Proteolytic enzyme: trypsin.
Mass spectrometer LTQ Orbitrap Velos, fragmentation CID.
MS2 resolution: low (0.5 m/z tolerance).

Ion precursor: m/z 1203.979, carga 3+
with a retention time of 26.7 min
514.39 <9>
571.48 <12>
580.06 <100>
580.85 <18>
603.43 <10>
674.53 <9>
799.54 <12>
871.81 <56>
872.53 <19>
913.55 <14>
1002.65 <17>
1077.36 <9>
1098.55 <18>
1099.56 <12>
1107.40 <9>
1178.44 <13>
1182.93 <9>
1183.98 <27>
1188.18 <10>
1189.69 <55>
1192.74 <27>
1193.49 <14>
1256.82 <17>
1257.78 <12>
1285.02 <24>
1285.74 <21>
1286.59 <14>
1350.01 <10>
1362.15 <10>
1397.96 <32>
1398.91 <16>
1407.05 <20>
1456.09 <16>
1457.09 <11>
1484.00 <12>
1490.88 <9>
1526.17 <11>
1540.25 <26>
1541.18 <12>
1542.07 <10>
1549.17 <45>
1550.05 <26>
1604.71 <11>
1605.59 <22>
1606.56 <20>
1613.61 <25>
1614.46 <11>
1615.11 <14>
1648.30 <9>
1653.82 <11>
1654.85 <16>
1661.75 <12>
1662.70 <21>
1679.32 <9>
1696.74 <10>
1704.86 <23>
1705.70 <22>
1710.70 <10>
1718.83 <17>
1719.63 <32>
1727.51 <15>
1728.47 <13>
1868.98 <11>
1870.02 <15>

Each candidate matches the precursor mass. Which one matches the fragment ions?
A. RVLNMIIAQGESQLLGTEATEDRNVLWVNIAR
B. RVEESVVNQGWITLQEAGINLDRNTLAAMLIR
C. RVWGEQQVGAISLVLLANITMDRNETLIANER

B
Matched fragment ions of the b and y series: 7 for A, 23 for B and 6 for C.

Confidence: 0.99
Ions assigned:
- y10^2+, 580.06
- y16^2+, 871.81
- y28^2+, 1549.17
- b12, 1397.96
- y29^2+, 1613.61
- b29^2+, 1605.59
- b10, 1098.55
- y22^2+ or y11-NH3, 1256.82
- y9, 1002.65
- b12 isotope, 1398.91
- y26^2+, 1456.09
- b16 isotope, 1870.02
- y31^2+, 1727.51
- b8, 913.55
- b10 isotope, 1099.56
- b7, 799.54
- b16, 1868.98
- b24^2+, 1362.15
- y5, 603.43
- y20^2+, 1107.40
- b4 or y4-H2O, 514.39
- y6, 674.53